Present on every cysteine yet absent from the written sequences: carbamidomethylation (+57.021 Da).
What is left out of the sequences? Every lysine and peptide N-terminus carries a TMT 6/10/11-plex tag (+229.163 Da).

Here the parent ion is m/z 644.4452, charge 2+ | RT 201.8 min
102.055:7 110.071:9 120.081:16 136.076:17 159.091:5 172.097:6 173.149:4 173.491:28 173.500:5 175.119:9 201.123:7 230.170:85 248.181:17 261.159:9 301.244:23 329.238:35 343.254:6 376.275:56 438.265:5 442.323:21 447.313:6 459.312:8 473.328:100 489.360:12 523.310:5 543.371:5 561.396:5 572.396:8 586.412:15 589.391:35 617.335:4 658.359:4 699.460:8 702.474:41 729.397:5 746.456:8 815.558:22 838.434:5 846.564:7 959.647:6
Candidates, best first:
1) VLFLIPK, secure
Calculated monoisotopic mass: 1286.8732 Da | Mass error: +2.1 ppm | Intensity explained: 70% | Bond coverage: 6 of 6 | Neutral mass: 1286.876 Da | Order not fixed by the main ion series: none
Ions assigned:
376.275  y1
473.328  y2
586.412  y3
846.564  y5
959.647  y6
329.238  b1
442.323  b2
589.391  b3
702.474  b4
815.558  b5
301.244  a1
561.396  a3
261.159  internal LF
120.081  immonium F
230.170  cleaved tag

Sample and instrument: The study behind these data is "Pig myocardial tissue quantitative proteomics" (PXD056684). The sample under study is from Sus scrofa domesticus. The sample: strain: Large White; material: myocardial tissue. Enzyme: trypsin. The measurements used Orbitrap Fusion as the mass spectrometer and HCD for fragmentation.